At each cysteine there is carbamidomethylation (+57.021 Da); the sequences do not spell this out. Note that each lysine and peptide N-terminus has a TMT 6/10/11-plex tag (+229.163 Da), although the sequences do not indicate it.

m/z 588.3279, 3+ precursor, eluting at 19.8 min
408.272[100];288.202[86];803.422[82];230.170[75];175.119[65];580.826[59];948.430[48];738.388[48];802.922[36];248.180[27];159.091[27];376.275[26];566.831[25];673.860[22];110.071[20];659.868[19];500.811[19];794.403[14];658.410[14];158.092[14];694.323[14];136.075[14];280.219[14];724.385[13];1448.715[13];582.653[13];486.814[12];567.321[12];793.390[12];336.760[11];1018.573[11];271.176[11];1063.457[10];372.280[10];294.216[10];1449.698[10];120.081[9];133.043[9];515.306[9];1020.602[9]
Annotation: y1 at 175.119; y2 at 288.202; y7 at 948.430; y8 at 1063.457; b1++ at 294.216; b3++ at 408.272; b5++ at 500.811; b6++ at 580.826; b7++ at 673.860; b8++ at 738.388; y1-NH3 at 158.092; y2-NH3 at 271.176; prec-NH3+++ at 582.653; C(cam) immonium at 133.043; W immonium at 159.091; tag ion at 230.170
Interpretation: KLDGQCWEIR (high, 99%)
Modifications: only the fixed ones
Elemental formula: C72[13C]8H129N19[15N]2O21S
Monoisotopic mass: 1761.9602 Da
Intensity explained: 58%
Bond coverage: 8 of 9
Protein's organism: Gallus gallus

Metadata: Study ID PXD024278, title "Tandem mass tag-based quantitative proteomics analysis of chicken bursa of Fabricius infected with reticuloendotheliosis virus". The sample was taken from Gallus gallus. Recorded for this sample: strain: specific-pathogen-free chicken; material: bursa of Fabricius; fraction: 5. The enzyme used for digestion was trypsin. Instrument = Q Exactive Plus; fragmentation = HCD.